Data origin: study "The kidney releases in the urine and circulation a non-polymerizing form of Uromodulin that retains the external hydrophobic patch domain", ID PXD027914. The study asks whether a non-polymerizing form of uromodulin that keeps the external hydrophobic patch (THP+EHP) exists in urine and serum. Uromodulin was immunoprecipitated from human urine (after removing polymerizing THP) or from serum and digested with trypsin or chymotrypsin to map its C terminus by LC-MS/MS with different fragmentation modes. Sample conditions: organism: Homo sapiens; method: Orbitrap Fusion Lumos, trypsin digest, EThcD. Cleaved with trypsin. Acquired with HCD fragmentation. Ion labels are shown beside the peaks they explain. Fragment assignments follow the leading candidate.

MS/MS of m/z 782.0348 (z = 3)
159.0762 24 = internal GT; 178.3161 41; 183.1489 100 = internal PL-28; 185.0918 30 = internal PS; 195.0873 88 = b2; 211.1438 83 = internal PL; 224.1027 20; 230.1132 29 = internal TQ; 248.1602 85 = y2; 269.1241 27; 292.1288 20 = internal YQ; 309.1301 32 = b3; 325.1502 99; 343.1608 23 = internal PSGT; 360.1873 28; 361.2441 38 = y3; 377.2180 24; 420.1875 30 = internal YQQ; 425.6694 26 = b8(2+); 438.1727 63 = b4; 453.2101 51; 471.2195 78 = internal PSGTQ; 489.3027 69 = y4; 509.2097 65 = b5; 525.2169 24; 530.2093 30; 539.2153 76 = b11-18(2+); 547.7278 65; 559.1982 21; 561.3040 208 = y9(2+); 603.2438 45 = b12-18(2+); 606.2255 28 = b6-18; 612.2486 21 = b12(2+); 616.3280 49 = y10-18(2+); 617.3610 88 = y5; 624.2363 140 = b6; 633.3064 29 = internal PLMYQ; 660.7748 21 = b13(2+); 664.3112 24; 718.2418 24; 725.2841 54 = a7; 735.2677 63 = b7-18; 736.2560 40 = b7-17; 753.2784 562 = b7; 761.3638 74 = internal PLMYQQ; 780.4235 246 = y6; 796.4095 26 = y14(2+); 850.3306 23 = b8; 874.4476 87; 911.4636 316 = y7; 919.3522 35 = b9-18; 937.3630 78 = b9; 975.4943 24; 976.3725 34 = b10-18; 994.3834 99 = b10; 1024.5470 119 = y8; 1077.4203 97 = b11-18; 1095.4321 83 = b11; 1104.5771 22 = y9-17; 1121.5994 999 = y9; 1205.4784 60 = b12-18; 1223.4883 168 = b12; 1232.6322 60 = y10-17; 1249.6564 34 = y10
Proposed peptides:
  GHNEADEPSGTQPLMYQQITK, probability 50%
  GHNEADEPSGTQPIMYQQITK, probability 50%
The sequence fits with Ile and with Leu.